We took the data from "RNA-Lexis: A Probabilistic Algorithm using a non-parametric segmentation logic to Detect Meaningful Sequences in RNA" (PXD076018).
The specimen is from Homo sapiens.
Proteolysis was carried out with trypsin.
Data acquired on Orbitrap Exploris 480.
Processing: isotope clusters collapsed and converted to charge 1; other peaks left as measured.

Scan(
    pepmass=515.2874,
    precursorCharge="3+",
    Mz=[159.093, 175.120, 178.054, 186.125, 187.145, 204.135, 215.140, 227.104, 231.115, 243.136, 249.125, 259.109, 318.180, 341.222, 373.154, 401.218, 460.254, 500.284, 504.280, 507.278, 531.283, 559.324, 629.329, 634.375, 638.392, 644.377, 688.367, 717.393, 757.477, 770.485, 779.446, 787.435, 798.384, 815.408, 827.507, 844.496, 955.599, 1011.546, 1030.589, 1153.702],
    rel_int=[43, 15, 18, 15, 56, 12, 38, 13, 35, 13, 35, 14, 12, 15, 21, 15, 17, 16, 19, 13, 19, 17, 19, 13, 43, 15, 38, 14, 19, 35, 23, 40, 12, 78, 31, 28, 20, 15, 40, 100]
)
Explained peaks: none made
First choice: none found
Observed mass: 1542.840 Da